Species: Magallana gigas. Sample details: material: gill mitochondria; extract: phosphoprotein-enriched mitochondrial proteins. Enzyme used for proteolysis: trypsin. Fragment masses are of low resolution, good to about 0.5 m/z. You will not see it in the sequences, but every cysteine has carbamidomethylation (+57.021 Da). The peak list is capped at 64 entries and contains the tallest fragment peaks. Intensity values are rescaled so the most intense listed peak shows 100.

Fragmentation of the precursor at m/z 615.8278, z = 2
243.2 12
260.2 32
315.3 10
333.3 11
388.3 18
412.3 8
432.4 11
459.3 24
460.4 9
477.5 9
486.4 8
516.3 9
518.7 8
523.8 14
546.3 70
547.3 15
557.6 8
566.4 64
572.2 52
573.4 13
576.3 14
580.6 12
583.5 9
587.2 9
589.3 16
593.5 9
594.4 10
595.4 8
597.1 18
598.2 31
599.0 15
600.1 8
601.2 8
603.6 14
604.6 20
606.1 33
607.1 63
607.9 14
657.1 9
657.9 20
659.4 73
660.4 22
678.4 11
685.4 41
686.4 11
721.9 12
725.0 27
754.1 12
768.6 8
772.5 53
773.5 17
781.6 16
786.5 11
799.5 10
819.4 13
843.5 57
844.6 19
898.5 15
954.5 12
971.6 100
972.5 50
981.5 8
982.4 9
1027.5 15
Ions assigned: 971.6 y9 | 659.4 y6 | 546.3 y5 | 566.4 y10^2+ | 607.1 p-H2O^2+ | 843.5 y8 | 772.5 y7 | 572.2 b5 | 972.5 y9 isotope | 685.4 b6 | 260.2 b2 | 459.3 b4 | 660.4 y6 isotope | 844.6 y8 isotope | 388.3 b3 | 773.5 y7 isotope | 547.3 y5 isotope | 898.5 b8 | 1027.5 b9 | 573.4 b5 isotope | 686.4 b6 isotope | 333.3 y3 | 432.4 y4 | 799.5 b7 | 460.4 b4 isotope | 557.6 y10-H2O^2+ | 486.4 y9^2+
ID: VCQALINVEGK (99%)
PTMs: only the fixed ones | Molecular formula: C52H91N15O17S | Error: -2.2 ppm | Matched intensity: 64% | Cleavages seen: 9 of 10 | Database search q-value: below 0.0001 | Observed mass: 1229.641 Da